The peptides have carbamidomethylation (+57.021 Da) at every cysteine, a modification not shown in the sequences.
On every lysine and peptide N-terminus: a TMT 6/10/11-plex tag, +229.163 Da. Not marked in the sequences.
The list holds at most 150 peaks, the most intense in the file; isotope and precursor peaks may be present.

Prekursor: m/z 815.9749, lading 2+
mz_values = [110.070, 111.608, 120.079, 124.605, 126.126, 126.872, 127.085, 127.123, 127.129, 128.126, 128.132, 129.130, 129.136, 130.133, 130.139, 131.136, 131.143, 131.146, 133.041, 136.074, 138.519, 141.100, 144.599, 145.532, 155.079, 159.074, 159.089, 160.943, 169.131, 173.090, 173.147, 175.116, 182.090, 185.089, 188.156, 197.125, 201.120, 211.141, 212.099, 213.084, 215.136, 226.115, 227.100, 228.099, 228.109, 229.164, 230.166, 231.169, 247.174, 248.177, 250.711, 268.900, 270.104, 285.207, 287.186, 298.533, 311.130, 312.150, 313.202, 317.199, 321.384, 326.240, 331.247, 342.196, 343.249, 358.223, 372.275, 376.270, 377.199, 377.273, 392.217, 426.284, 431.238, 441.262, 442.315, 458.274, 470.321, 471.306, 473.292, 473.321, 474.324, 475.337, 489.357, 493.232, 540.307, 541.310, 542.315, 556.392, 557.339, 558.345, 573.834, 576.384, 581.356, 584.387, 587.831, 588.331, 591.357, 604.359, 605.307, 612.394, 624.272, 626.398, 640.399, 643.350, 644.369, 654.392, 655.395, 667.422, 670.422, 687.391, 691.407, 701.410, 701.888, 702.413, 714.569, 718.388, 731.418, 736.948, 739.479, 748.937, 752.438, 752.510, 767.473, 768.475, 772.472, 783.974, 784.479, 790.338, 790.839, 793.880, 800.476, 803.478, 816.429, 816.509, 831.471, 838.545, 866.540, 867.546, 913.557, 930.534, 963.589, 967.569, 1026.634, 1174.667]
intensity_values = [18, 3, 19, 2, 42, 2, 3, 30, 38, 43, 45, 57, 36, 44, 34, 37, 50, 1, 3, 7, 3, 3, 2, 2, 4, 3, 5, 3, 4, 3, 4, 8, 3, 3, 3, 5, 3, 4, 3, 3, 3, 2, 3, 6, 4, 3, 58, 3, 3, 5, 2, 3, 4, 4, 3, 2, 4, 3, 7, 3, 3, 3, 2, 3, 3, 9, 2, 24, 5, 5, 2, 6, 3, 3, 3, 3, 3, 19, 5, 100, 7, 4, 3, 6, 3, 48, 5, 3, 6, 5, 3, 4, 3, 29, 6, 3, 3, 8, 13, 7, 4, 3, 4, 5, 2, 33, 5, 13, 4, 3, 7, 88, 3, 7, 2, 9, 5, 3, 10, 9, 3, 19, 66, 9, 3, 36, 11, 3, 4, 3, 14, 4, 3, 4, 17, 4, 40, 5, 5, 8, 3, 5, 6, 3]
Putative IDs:
- M[Oxidation]LDLLVPMPK (confident)
Formula: C69[13C]8H133N13[15N]2O18S2
Theoretical neutral mass: 1629.9604 Da
Error: -15.4 ppm
Matched intensity: 71%
Bonds covered: 8 of 9
Species: Mus musculus
Marked peaks: reporter 126.126 | reporter 127.123 | reporter 127.129 | reporter 128.126 | reporter 128.132 | reporter 129.130 | reporter 129.136 | reporter 130.133 | reporter 130.139 | reporter 131.136 | reporter 131.143 | reporter 131.146 | cleaved tag 230.166 | cleaved tag 13C 231.169 | int. LLV 326.240 | int. LDL 342.196 | y1 376.270 | b1 377.199 | y1 13C 377.273 | b2-CH4SO 426.284 | int. DLLV 441.262 | y2 473.321 | y2 13C 474.324 | b3-CH4SO 541.310 | b3-CH4SO 13C 542.315 | y3 604.359 | b3 605.307 | b4-CH4SO 654.392 | b4-CH4SO 13C 655.395 | y4 701.410 | y4 13C 702.413 | b4 718.388 | b5-CH4SO 767.473 | b5-CH4SO 13C 768.475 | prec-CH4SO++ 783.974 | prec-CH4SO++ 13C 784.479 | y5 800.476 | a5 803.478 | b5 831.471 | b6-CH4SO 866.540 | b6-CH4SO 13C 867.546 | y6 913.557 | b6 930.534 | b7-CH4SO 963.589 | y7 1026.634

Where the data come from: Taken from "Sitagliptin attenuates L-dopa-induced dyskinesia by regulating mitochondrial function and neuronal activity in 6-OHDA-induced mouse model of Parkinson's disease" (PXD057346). Origin (species): Mus musculus. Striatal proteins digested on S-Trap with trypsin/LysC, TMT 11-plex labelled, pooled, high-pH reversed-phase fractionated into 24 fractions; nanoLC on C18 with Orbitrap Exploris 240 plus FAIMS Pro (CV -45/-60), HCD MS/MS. Recorded for this sample: run type: fraction series; material: striatum; mixed conditions: vehicle + L-dopa and sitagliptin + L-dopa; fraction: fraction 05. Proteolytic enzyme: trypsin. Spectra from Orbitrap Exploris 240, fragmentation method HCD.